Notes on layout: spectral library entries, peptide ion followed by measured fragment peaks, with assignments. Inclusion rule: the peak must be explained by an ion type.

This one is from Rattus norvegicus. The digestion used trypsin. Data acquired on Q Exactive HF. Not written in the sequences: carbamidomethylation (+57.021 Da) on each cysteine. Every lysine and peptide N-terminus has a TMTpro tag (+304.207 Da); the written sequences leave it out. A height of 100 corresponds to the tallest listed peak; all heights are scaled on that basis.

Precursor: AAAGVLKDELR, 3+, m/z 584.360
417.246; 100 y3
288.203; 96 y2
175.119; 84 y1
305.215; 68 cleaved tag
1463.872; 65 b9
1375.825; 62 y10
1334.830; 61 b8
1304.788; 47 y9
575.348; 45 b4
376.252; 38 b1
674.417; 38 b5
1233.751; 33 y8
447.289; 21 b2
1077.662; 19 y6
348.257; 18 a1
518.327; 15 b3
ID confidence: confident

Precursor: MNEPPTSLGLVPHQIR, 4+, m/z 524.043
650.374; 100 y5
553.321; 17 y4
110.071; 17 imm H
749.442; 14 y6
919.548; 13 y8
416.262; 7 y3
175.119; 7 y1
862.526; 6 y7
633.346; 6 y5-NH3
1032.632; 4 y9
305.215; 3 cleaved tag
363.178; 3 internal PHQ
288.203; 2 y2
1396.809; 2 y13-H2O
1299.754; 2 y12-H2O
ID confidence: confident

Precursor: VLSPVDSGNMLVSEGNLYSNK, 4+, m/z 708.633
604.399; 100 b3
652.395; 97 y3
1304.684; 59 b10
815.458; 57 y4
800.520; 50 b5
586.388; 46 b3-H2O
136.076; 43 imm Y
915.547; 37 b6
565.363; 36 y2
517.367; 31 b2
1173.644; 29 b9
451.320; 29 y1
312.155; 23 internal PVD
404.283; 20 b1
1041.589; 18 b8-H2O
1002.579; 14 b7
1059.600; 14 b8
683.441; 12 b4-H2O
1286.669; 10 b10-H2O
305.214; 10 cleaved tag
1400.744; 10 b11-NH3
1155.631; 9 b9-H2O
635.368; 8 y3-NH3
928.543; 8 y5
1315.682; 8 y9
1417.768; 8 b11
570.252; 8 internal PVDSGN
259.104; 7 internal SGN
1099.607; 7 y7
374.131; 7 internal DSGN
772.525; 7 a5
701.451; 7 b4
217.082; 7 internal SE
388.146; 6 internal SEGN
798.434; 6 y4-NH3
172.072; 5 internal GN
399.188; 5 internal SPVD
548.337; 5 y2-NH3
203.066; 5 internal DS
984.568; 5 b7-H2O
797.448; 4 y4-H2O
1516.837; 4 b12
376.288; 4 a1
1298.660; 4 y9-NH3
897.536; 4 b6-H2O
576.404; 4 a3
285.156; 3 internal GNL
ID confidence: confident